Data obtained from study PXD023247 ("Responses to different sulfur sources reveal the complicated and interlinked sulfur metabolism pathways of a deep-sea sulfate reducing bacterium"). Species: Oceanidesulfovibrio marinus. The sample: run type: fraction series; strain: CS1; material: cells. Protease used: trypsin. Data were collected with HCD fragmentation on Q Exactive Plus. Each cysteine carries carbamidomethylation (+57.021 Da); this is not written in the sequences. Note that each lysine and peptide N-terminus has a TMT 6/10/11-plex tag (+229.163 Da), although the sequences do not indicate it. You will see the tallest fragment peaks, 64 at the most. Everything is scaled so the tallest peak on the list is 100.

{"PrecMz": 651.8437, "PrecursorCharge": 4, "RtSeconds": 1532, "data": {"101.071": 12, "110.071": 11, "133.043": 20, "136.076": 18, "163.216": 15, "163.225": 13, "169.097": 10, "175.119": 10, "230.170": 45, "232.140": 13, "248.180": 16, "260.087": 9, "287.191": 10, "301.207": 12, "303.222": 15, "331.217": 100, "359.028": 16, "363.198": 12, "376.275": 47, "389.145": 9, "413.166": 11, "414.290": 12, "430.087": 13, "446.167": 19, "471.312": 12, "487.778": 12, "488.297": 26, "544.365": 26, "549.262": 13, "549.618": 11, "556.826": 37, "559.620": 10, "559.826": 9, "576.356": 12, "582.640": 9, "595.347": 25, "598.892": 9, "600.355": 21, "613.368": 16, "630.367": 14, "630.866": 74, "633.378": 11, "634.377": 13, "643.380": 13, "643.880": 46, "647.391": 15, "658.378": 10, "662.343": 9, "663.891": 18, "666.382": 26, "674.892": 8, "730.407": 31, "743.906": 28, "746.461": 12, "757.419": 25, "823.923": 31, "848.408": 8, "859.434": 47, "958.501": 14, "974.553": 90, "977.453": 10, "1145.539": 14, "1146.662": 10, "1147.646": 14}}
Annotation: 175.119 y1 +R | 363.198 y3 +ST | 549.262 y5 +AD | 662.343 y6 +L | 848.408 y8 +DA | 977.453 y9 +E | 1145.539 y11 +PA | 559.826 b6^2 | 595.347 b7^2 +A | 630.866 b8^2 +A | 666.382 b9^2 +A | 730.407 b10^2 +Q | 101.071 imm Q | 230.170 intact tag
Assignment: KTAEETAAAQPAEDALADSTR
Probability: 99%
Mods: only the fixed ones | Molecular formula: C103[13C]8H184N28[15N]2O41 | Calculated monoisotopic mass: 2603.3444 Da | Error: +0.5 ppm | Cleavages seen: 11 of 20 | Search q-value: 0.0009 | Order taken from the database: K1-T6, P11-A12, D14-A15, A17-D18, S19-T20